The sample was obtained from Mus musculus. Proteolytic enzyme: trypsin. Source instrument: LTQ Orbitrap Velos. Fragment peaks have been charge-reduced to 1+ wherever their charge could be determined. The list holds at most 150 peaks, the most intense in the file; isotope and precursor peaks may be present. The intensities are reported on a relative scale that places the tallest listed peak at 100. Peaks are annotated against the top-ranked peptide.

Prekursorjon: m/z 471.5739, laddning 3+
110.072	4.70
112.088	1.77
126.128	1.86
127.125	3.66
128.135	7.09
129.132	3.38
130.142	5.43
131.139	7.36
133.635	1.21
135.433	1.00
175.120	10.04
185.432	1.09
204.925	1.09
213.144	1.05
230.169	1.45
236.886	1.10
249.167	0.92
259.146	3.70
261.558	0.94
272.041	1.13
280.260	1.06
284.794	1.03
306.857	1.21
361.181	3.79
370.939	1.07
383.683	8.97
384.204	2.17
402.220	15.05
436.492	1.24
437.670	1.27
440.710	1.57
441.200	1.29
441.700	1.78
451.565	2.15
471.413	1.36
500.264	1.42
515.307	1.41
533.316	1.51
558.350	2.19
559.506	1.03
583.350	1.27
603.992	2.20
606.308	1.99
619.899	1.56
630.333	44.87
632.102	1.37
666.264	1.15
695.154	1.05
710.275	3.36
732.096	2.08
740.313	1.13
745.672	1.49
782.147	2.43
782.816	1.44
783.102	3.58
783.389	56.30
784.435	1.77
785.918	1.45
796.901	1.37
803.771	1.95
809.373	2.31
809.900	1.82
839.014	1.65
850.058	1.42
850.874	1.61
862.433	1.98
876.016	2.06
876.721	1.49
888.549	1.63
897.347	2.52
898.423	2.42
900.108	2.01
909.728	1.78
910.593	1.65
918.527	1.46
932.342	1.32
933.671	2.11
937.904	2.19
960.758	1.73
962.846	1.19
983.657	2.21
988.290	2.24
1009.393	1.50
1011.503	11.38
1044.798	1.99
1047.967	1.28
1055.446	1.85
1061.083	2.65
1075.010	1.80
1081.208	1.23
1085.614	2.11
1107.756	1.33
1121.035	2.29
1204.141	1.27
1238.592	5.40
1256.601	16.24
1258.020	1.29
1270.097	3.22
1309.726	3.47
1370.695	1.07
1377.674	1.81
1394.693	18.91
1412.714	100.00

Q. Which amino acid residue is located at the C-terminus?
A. R, that is, arginine.

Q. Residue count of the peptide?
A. The peptide has 10 residues.

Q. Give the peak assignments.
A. {"110.072": "H immonium", "112.088": "R-NH3 immonium", "126.128": "tag reporter", "127.125": "tag reporter", "128.135": "tag reporter", "129.132": "tag reporter", "130.142": "tag reporter", "131.139": "tag reporter", "175.120": "y1", "230.169": "cleaved tag", "259.146": "y4^2+", "361.181": "y3", "383.683": "y6-NH3^2+", "384.204": "b5^2+", "402.220": "b2", "440.710": "y7-H2O^2+", "441.200": "y7-NH3^2+", "500.264": "y4-NH3", "515.307": "b3", "630.333": "b4", "783.389": "y6", "898.423": "y7", "1011.503": "y8", "1238.592": "b9", "1412.714": "prec"}

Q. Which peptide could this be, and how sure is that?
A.
1) [TMT6plex]-GDIN[Deamidated]HERGER - 99%

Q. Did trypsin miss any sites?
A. Count: 1. Location: after R7.

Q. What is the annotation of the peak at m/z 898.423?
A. At m/z 898.423: y7, corresponding to the last 7 residues (NHERGER), charge 1+.

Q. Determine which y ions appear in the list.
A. y1, y3, y4, y6, y7 and y8.